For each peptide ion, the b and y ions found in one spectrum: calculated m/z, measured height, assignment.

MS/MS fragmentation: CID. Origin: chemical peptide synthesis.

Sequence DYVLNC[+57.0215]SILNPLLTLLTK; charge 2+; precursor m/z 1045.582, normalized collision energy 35
361.245|7 "y3"
378.166|8 "b3"
474.329|5 "y4"
491.250|8 "b4"
506.824|1 "y9^2"
563.366|1 "y10^2"
575.376|26 "y5"
605.293|3 "b5"
663.424|6 "y12^2"
688.460|16 "y6"
743.439|10 "y13^2"
765.324|11 "b6"
800.461|20 "y14^2"
801.544|14 "y7"
852.356|8 "b7"
857.003|22 "y15^2"
898.597|93 "y8"
906.537|16 "y16^2"
965.440|26 "b8"
1012.640|100 "y9"
1078.524|17 "b9"
1125.724|86 "y10"
1192.567|30 "b10"
1238.808|20 "y11"
1325.840|25 "y12"
1402.703|4 "b12"
1485.871|23 "y13"
1515.788|12 "b13"
1599.914|18 "y14"
1616.835|5 "b14"
1712.998|5 "y15"
1729.919|4 "b15"
1843.003|6 "b16"
1944.051|3 "b17"

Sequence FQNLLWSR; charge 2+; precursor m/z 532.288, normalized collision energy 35
175.119|2 "y1"
262.151|15 "y2"
276.134|36 "b2"
337.703|1 "y5^2"
390.177|10 "b3"
394.724|1 "y6^2"
448.230|45 "y3"
458.754|5 "y7^2"
503.261|21 "b4"
561.314|44 "y4"
616.345|16 "b5"
674.398|16 "y5"
788.441|100 "y6"
802.425|8 "b6"
889.457|2 "b7"
916.500|3 "y7"

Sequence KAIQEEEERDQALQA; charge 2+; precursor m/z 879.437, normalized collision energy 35
313.223|4 "b3"
331.198|2 "y3"
401.214|1 "y7^2"
402.235|1 "y4"
414.709|1 "b7^2"
441.282|3 "b4"
479.230|1 "b8^2"
530.257|4 "y9^2"
530.293|4 "y5"
557.280|1 "b9^2"
570.325|5 "b5"
594.778|1 "y10^2"
614.794|9 "b10^2"
645.320|1 "y6"
659.299|1 "y11^2"
678.823|15 "b11^2"
699.367|5 "b6"
714.342|42 "b12^2"
723.329|1 "y12^2"
770.884|100 "b13^2"
779.871|18 "y13^2"
801.421|15 "y7"
815.389|1 "y14^2"
828.410|8 "b7"
834.913|89 "b14^2"
930.464|16 "y8"
957.452|8 "b8"
1059.506|12 "y9"
1113.553|7 "b9"
1188.549|16 "y10"
1228.580|32 "b10"
1317.592|14 "y11"
1356.639|11 "b11"
1427.676|15 "b12"
1445.650|9 "y12"
1540.760|19 "b13"
1558.734|6 "y13"
1629.771|6 "y14"